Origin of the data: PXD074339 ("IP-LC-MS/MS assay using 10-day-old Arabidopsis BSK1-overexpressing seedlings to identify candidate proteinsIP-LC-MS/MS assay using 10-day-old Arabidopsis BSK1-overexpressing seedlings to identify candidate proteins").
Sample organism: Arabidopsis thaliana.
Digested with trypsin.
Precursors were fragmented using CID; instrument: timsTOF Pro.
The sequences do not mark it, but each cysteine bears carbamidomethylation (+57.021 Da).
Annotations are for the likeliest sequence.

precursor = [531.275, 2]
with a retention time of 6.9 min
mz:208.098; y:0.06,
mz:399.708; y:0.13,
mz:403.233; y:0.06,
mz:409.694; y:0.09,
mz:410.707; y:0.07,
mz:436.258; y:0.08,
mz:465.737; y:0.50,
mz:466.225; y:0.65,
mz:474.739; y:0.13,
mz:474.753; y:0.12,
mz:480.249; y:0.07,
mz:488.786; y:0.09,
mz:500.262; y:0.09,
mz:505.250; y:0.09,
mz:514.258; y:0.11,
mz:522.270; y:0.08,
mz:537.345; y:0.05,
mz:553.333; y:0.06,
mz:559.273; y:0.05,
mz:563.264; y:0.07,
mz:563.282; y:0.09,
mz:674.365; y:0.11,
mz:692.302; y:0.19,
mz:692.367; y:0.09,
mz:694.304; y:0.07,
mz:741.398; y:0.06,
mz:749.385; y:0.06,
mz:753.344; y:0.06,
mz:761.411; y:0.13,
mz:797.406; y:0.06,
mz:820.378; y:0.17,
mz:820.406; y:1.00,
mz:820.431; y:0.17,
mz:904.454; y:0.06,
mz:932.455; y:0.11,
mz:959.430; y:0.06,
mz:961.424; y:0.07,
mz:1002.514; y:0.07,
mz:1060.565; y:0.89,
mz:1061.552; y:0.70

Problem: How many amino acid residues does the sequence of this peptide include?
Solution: 8 amino acid residues.

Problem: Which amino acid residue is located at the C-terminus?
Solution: Arginine, written R.

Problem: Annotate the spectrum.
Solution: 403.233 -> y3, 563.264 -> y4, 692.302 -> y5, 820.406 -> y6, 410.707 -> y6^2+, 474.739 -> y7^2+, 465.737 -> y7-H2O^2+, 466.225 -> y7-NH3^2+, 522.270 -> p-H2O^2+, 1061.552 -> p

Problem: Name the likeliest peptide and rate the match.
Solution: IQKECEVR [0.99]

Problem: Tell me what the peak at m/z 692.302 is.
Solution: At m/z 692.302: y5, corresponding to the last 5 residues (ECEVR), charge 1+.

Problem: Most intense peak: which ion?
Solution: The ion y6 accounts for m/z 820.406: the last 6 residues (KECEVR), charge 1+.

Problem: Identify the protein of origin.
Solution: DNA-directed RNA polymerase II subunit 7 (NRPB7, P38421), residues 136 to 143 (other genes whose proteins hold it: 1).

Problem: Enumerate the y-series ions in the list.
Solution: y3, y4, y5, y6 and y7.